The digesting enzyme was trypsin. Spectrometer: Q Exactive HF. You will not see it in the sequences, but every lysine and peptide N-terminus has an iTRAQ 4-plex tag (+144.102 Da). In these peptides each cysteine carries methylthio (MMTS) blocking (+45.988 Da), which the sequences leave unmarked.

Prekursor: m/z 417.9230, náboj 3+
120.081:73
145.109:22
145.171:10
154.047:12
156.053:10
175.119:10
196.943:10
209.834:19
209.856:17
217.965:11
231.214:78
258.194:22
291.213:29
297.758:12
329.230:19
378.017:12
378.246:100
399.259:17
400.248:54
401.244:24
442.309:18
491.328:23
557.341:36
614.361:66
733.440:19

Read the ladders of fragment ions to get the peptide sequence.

Precursor at m/z 417.9230 and 3+, hence neutral mass 1250.747 Da.

Start at 19.018 (water plus a proton) and follow the y series from the C-terminus:
y1 291.213: +272.195 = K(+144.10)
y2 378.246: +87.033 = S
y3 491.328: +113.082 = L/I
Subtracting the last y ion from MH+: 760.43 = unidentified residues

b-ion ladder, read starting at the N-terminus, from a single proton (1.007):
b1 258.194: +257.187 = L/I with the terminal +144.10
b2 329.230: +71.036 = A
b3 442.309: +113.079 = L/I
b4 557.341: +115.032 = D
b5 614.361: +57.020 = G

Given the precursor mass, the b ion at 614.361 and the y ion at 491.328 break bonds that are 147.07 apart: F

The peptide LALDGFLSK is the match, with a theoretical mass of 1250.748 Da. These steps cannot tell L from I.

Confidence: very strong, 99%
Matched peaks: 378.246 is y2, 120.081 is immonium F, 614.361 is b5, 557.341 is b4, 291.213 is y1, 491.328 is y3, 258.194 is b1, 145.109 is tag ion, 329.230 is b2, 442.309 is b3